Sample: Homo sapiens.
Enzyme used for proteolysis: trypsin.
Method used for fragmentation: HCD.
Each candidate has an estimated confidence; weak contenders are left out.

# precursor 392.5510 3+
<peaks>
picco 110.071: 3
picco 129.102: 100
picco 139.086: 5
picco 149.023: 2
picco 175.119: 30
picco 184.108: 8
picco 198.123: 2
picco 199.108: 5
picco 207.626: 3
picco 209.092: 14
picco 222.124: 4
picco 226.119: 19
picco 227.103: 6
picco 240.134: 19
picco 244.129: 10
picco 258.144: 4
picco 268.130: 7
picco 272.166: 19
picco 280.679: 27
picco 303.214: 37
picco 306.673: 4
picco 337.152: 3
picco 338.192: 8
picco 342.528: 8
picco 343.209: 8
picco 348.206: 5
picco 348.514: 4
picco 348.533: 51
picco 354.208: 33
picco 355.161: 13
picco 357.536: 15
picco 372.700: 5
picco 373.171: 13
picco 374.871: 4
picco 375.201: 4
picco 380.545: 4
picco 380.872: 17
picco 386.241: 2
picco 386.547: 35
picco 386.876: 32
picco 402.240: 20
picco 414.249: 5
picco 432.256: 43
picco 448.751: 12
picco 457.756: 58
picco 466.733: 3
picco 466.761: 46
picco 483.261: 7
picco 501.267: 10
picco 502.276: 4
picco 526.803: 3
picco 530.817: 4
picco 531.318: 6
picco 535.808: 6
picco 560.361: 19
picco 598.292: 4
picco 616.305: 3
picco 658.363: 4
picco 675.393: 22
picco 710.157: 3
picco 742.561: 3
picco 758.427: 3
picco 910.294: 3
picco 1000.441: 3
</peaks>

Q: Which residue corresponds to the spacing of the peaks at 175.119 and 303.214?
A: A residue mass of 128.095, that of lysine (K), matches the observed gap of 128.095.

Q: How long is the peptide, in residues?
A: 9 amino acid residues.

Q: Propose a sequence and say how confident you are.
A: {"DKEKDKEKR": "99%"}

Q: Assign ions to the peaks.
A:
m/z 175.119: y1
m/z 303.214: y2
m/z 432.256: y3
m/z 280.679: y4²⁺
m/z 338.192: y5²⁺
m/z 402.240: y6²⁺
m/z 466.761: y7²⁺
m/z 354.208: y8³⁺
m/z 244.129: b2
m/z 373.171: b3
m/z 501.267: b4
m/z 372.700: b6²⁺
m/z 414.249: y3-H2O
m/z 207.626: y3-H2O²⁺
m/z 272.166: y4-NH3²⁺
m/z 457.756: y7-H2O²⁺
m/z 226.119: b2-H2O
m/z 227.103: b2-NH3
m/z 355.161: b3-H2O
m/z 483.261: b4-H2O
m/z 386.547: precursor-H2O³⁺
m/z 386.876: precursor-NH3³⁺
m/z 240.134: int. KE-H2O
m/z 258.144: int. KE
m/z 386.241: int. KEK